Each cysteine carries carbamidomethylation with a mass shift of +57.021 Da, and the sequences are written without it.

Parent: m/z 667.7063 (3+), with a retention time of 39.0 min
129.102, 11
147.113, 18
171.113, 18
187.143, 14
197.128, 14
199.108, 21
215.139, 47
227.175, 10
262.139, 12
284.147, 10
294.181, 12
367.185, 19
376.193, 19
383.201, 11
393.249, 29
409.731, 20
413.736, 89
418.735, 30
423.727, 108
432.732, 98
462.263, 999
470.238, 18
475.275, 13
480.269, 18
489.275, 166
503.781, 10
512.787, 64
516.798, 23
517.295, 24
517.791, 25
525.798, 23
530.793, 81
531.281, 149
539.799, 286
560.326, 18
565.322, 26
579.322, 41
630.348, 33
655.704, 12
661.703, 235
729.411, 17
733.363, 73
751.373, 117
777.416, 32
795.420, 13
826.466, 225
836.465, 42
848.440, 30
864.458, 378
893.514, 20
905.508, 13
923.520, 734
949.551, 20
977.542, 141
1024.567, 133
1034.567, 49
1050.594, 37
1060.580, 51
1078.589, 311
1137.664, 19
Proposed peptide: RPESPPSILTPPVVPTADK (high)
Calculated monoisotopic mass: 2000.0942 Da | Error: +1.4 ppm | Share of listed intensity explained: 93% | Neutral mass: 2000.097 Da
Peaks accounted for: 129.102 -> y1-H2O, 147.113 -> y1, 171.113 -> internal TP-CO, 187.143 -> internal LT-CO, 197.128 -> internal PV, 199.108 -> internal TP, 215.139 -> internal LT, 227.175 -> internal IL, 262.139 -> y2, 284.147 -> b5(2+), 294.181 -> internal PPV, 367.185 -> b7-H2O(2+), 376.193 -> b7(2+), 383.201 -> b3, 393.249 -> internal PPVV, 413.736 -> y8(2+), 423.727 -> b8-H2O(2+), 432.732 -> b8(2+), 462.263 -> y9(2+), 470.238 -> b4, 480.269 -> b9-H2O(2+), 489.275 -> b9(2+), 503.781 -> y10-H2O(2+), 512.787 -> y10(2+), 530.793 -> b10-H2O(2+), 531.281 -> y5, 539.799 -> b10(2+), 560.326 -> y11-H2O(2+), 579.322 -> b11-H2O(2+), 630.348 -> y6, 661.703 -> precursor-H2O(3+), 729.411 -> y7, 733.363 -> b7-H2O, 751.373 -> b7, 826.466 -> y8, 836.465 -> a8, 864.458 -> b8, 905.508 -> y9-H2O, 923.520 -> y9, 949.551 -> a9, 977.542 -> b9, 1024.567 -> y10, 1050.594 -> a10, 1060.580 -> b10-H2O, 1078.589 -> b10

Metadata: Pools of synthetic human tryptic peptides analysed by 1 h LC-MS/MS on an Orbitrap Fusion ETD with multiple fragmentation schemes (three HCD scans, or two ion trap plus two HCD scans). Recorded for this sample: run type: standard. Fragmentation technique: HCD. These are synthetic peptides, not a digest.